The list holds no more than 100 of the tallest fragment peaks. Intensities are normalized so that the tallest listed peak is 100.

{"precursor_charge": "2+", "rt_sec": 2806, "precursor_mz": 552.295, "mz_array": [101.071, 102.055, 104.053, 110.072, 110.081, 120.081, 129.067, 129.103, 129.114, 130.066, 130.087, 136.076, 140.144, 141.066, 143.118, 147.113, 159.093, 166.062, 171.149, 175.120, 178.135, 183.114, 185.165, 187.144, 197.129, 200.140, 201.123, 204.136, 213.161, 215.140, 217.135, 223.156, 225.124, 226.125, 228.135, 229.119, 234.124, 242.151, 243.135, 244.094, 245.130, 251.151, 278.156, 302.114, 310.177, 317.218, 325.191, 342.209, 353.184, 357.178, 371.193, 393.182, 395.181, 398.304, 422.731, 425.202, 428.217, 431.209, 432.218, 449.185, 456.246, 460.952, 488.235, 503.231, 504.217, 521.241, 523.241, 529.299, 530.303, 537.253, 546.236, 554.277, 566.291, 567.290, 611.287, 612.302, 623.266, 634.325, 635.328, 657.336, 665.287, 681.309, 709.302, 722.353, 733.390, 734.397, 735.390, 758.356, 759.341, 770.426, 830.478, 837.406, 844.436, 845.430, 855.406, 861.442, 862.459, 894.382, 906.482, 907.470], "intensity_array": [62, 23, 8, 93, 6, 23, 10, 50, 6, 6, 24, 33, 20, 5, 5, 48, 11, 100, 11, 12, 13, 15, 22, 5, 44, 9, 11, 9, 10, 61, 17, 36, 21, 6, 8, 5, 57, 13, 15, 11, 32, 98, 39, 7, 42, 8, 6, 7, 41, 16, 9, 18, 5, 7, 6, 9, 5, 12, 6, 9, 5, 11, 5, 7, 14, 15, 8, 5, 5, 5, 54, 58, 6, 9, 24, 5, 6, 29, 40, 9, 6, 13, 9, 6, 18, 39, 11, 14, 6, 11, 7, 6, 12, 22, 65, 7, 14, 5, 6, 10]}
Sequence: ELQVLQDMK
Reliability: 0.99
Not ruled out: none
Modifications: none
Chemical formula: C47H82N12O16S
Monoisotopic mass: 1102.5692 Da
Explained intensity: 28%
Bond coverage: 7 of 8
Protein: Saccharolysin (PRD1, P25375)
Residues: 331-339
Species: Saccharomyces cerevisiae
Neutral mass: 1102.575 Da
Order not fixed by the main ion series: E1-L2
Explained peaks: immonium Q (101.071) | a2 (215.140) | y1-H2O (129.103) | y1 (147.113) | b3-H2O (353.184) | y2 (278.156) | y5 (634.325) | y1-NH3 (130.087) | a1 (102.055) | b2-H2O (225.124) | y6 (733.390) | y3 (393.182) | int(LQD) (357.178) | y4 (521.241) | b2 (243.135) | y4-NH3 (504.217) | y7-NH3 (844.436) | b3 (371.193) | immonium M (104.053) | y7 (861.442) | y4-H2O (503.231) | int(VLQD) (456.246)

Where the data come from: Origin (species): Saccharomyces cerevisiae. Sample details: material: mitochondria; genotype: wild type; method: Orbitrap Exploris 480, DDA positive mode. The sample was digested using trypsin. Tandem mass spectra were obtained by HCD.